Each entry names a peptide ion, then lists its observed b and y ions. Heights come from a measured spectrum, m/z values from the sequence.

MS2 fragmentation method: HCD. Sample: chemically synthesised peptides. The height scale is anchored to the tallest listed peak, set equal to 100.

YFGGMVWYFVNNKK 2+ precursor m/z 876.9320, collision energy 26
(147.1128,8) = y_1,(275.2078,7) = y_2,(311.1390,11) = b_2,(389.2507,9) = y_3,(425.1819,13) = b_4,(503.2936,15) = y_4,(556.2224,8) = b_5,(602.3621,12) = y_5,
(655.2908,24) = b_6,(693.3553,14) = y_11^2,(721.8661,56) = y_12^2,(749.4304,34) = y_6,(795.4003,25) = y_13^2,(841.3702,10) = b_7,(912.4938,50) = y_7,(1098.5731,100) = y_8,
(1197.6415,34) = y_9,(1442.7250,30) = y_12

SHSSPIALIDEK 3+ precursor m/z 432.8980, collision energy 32
(147.1128,55) = y_1,(225.0982,56) = b_2,(248.6112,20) = b_5^2,(276.1554,69) = y_2,(312.1302,22) = b_3,(391.1823,69) = y_3,(399.1623,100) = b_4,(496.2150,48) = b_5,
(504.2664,77) = y_4,(609.2991,36) = b_6,(617.3505,52) = y_5,(680.3362,27) = b_7,(688.3876,78) = y_6

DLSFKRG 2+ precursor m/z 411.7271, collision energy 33
(229.1183,15) = b_2,(232.1404,5) = y_2,(254.1555,5) = y_4^2,(297.6715,31) = y_5^2,(316.1503,3) = b_3,(354.2136,13) = y_6^2,(360.2354,18) = y_3,(507.3038,26) = y_4,
(594.3358,100) = y_5,(707.4199,1) = y_6

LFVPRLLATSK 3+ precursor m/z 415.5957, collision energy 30
(147.1128,26) = y_1,(234.1448,27) = y_2,(261.1598,31) = b_2,(335.1925,9) = y_3,(394.7531,1) = y_7^2,(406.2296,7) = y_4,(443.2794,81) = y_8^2,(492.8137,100) = y_9^2,
(519.3137,1) = y_5,(566.3478,74) = y_10^2,(632.3978,4) = y_6,(726.4661,5) = b_6,(885.5516,41) = y_8

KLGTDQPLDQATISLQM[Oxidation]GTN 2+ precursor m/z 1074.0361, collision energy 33
(133.0608,43) = y_1,(234.1084,39) = y_2,(242.1863,9) = b_2,(291.1299,29) = y_3,(299.2078,4) = b_3,(400.2554,6) = b_4,(438.1653,100) = y_4,(515.2824,53) = b_5,
(548.7853,11) = b_10^2,(566.2239,67) = y_5,(584.3038,19) = b_11^2,(634.8277,20) = b_12^2,(643.3409,100) = b_6,(679.3079,16) = y_6,(734.8857,15) = b_14^2,(740.3937,11) = b_7,
(766.3400,20) = y_7,(853.4778,59) = b_8,(879.4241,7) = y_8,(968.5048,82) = b_9,(1096.5634,29) = b_10,(1167.6005,45) = b_11,(1268.6481,32) = b_12,(1381.7322,31) = b_13